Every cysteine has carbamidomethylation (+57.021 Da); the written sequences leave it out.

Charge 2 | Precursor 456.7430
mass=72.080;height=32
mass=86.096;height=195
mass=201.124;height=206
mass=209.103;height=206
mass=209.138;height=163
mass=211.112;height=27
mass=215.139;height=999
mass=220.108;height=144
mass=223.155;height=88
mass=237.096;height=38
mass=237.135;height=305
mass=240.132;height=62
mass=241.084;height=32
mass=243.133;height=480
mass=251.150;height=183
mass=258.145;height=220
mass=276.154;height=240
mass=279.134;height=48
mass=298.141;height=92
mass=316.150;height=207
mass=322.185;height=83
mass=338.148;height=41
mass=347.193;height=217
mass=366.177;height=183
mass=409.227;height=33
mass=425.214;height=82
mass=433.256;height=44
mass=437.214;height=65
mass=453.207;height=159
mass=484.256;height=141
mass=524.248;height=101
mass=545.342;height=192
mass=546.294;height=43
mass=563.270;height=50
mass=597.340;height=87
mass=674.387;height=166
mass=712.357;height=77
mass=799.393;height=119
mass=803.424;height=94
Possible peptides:
#1 LSDLHAQ(deam)K	highly likely, 95%
Mods: deamidation on Q7; Molecular formula: C39H65N11O14; Theoretical neutral mass: 911.4712 Da; Observed mass: 911.471 Da; Order taken from the database: Q7-K8
Marked peaks: 86.096 L/I immonium, 201.124 b2, 258.145 y2-H2O, 276.154 y2, 298.141 b3-H2O, 316.150 b3, 322.185 LHA internal, 338.148 HAQ(deam) internal, 347.193 y3, 366.177 DLH internal, 437.214 DLHA internal, 453.207 SDLH internal, 484.256 y4, 597.340 y5, 712.357 y6, 799.393 y7

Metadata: The sample: extract: tryptic peptide digest. Protease: trypsin. For these measurements the instrument was timsTOF HT.